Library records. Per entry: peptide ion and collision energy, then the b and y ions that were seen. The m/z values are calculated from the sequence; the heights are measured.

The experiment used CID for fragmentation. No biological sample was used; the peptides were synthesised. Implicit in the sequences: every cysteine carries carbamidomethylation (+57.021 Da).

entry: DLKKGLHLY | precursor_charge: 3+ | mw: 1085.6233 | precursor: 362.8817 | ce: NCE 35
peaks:
> (602.330, 24) y5
> (542.330, 95) b5
> (486.305, 143) y8^2
> (485.308, 48) b4
> (453.282, 1000) b8^2
> (432.224, 71) y3
> (429.763, 524) y7^2
> (396.740, 810) b7^2
> (357.213, 595) b3
> (328.211, 143) b6^2
> (301.668, 71) y5^2
> (295.165, 262) y2
> (243.158, 24) b4^2
> (229.118, 71) b2
> (182.081, 595) y1

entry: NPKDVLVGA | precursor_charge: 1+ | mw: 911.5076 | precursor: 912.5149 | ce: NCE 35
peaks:
> (823.467, 240) b8
> (798.472, 60) y8
> (766.446, 1000) b7
> (701.419, 310) y7
> (667.377, 260) b6
> (554.293, 110) b5
> (455.225, 30) b4

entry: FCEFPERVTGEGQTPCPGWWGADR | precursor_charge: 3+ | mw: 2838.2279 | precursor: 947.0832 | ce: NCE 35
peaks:
> (1673.713, 12) y15
> (1638.722, 141) b14
> (1537.674, 94) b13
> (1487.648, 24) y13
> (1409.615, 35) b12
> (1352.594, 94) b11
> (1346.587, 35) y23^2
> (1302.568, 153) y11
> (1275.552, 47) b22^2
> (1266.572, 294) y22^2
> (1223.551, 59) b10
> (1211.523, 165) b20^2
> (1201.521, 859) y10
> (1166.530, 106) b9
> (1128.516, 412) y20^2
> (1118.483, 294) b19^2
> (1104.468, 94) y9
> (1079.990, 24) y19^2
> (1065.482, 71) b8
> (1025.443, 82) b18^2
> (1015.469, 47) y18^2
> (996.933, 35) b17^2
> (966.414, 35) b7
> (937.418, 59) y17^2
> (887.884, 129) y16^2
> (868.391, 71) b15^2
> (847.385, 118) y7
> (837.360, 118) y15^2
> (819.865, 1000) b14^2
> (810.313, 282) b6
> (808.849, 59) y14^2
> (790.363, 106) y6
> (769.341, 271) b13^2
> (744.328, 82) y13^2
> (715.817, 35) y12^2
> (705.311, 71) b12^2
> (681.270, 35) b5
> (676.801, 47) b11^2
> (651.788, 235) y11^2
> (612.279, 24) b10^2
> (604.284, 353) y5
> (601.264, 376) y10^2
> (584.217, 141) b4
> (583.769, 35) b9^2
> (552.738, 24) y9^2
> (483.711, 24) b7^2
> (472.722, 71) y8^2
> (437.149, 94) b3
> (424.196, 12) y7^2
> (418.204, 129) y4
> (308.106, 47) b2
> (290.146, 24) y2